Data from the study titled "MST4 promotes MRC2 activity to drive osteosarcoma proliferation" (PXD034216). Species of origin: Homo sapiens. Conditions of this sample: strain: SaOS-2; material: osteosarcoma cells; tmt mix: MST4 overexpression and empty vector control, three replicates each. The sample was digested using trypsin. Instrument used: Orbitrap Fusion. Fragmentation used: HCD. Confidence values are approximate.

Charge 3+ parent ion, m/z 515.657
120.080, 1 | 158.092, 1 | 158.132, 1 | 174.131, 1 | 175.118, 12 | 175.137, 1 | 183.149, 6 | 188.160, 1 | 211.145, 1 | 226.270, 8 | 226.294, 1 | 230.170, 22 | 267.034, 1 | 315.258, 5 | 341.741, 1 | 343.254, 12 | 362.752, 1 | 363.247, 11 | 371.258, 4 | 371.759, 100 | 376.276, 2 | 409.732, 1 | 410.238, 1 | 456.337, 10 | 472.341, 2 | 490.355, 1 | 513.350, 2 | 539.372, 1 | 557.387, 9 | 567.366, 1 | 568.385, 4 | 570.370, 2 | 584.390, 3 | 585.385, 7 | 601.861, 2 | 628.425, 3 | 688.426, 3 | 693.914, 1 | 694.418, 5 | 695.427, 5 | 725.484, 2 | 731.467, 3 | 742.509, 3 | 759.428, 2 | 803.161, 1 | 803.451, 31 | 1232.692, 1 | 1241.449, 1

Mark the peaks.
175.12 y1 +R, 742.51 y4 +PIK(tmt), 371.76 y4²⁺, 601.86 y8²⁺, 343.25 b1 +(tmt)-L, 456.34 b2 +L, 557.39 b3 +T, 688.43 b4 +M, 803.45 b5 +D, 158.09 y1-NH3, 725.48 y4-NH3, 363.25 y4-NH3²⁺, 539.37 b3-H2O, 315.26 a1, 183.15 internal PI-CO, 211.15 internal PI, 230.17 tag ion

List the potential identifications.
(tmt)-LLTMDPIK(tmt)R, probability 98%

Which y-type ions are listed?
y1, y4 and y8.

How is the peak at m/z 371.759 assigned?
The signal at m/z 371.759 is annotated y4²⁺: the last 4 residues (PIKR), charge 2+.

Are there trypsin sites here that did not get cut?
1, located after K8.

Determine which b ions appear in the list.
b1, b2, b3, b4 and b5.